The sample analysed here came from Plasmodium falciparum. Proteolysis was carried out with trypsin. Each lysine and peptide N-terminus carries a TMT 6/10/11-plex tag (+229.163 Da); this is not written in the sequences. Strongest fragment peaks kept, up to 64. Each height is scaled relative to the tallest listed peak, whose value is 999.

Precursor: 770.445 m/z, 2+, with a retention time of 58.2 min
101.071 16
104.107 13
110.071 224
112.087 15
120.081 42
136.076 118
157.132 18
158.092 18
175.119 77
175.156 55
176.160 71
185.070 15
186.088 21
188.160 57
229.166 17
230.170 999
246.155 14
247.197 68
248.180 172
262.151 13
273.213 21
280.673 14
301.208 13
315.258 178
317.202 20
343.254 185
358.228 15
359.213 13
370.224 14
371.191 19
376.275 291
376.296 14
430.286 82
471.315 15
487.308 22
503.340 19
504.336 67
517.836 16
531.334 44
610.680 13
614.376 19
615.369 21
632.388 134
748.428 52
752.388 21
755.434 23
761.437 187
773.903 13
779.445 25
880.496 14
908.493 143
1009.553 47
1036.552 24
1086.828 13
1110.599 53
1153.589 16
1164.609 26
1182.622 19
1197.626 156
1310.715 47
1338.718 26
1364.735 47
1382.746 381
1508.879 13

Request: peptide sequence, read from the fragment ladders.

For precursor m/z 770.445 and charge 2+: neutral mass 1538.875 Da.

y ladder, read from the C-terminal end, beginning with water plus a proton (19.018):
y1 376.275: +357.257 = K(+229.16)
y2 504.336: +128.061 = Q
y4 761.437: +257.101 = a gap (could be A + W, or E + Q, in either order)
y6 1009.553: +248.116 = a gap (could be F + T, in either order)
y7 1110.599: +101.046 = T
y8 1197.626: +87.027 = S
Spacing between the final y ion and MH+: 342.26 = L/I with the terminal +229.16

b series from the N-terminal end, starting value H+ (1.007):
b1 343.254: +342.247 = L/I with the terminal +229.16
b2 430.286: +87.032 = S
b3 531.334: +101.048 = T
b4 632.388: +101.054 = T
b5 779.445: +147.057 = F
b6 908.493: +129.048 = E
b7 1036.552: +128.059 = Q
b8 1164.609: +128.057 = Q
The whole peptide (MH+ - H2O) lies 357.26 above the last b ion, matching K(+229.16)

Result: ISTTFEQQK, 1538.871 Da (calculated). The ladders do not distinguish L from I.

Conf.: almost certain, 99%
Fragment annotation: y1 = 376.275, y2 = 504.336, y4 = 761.437, y6 = 1009.553, y7 = 1110.599, y8 = 1197.626, b1 = 343.254, b2 = 430.286, b3 = 531.334, b4 = 632.388, b5 = 779.445, b6 = 908.493, b7 = 1036.552, b8 = 1164.609, y2-NH3 = 487.308, y3-NH3 = 615.369, b4-H2O = 614.376, a1 = 315.258, a3 = 503.340, a6 = 880.496, immonium Q = 101.071, immonium F = 120.081, cleaved tag = 230.170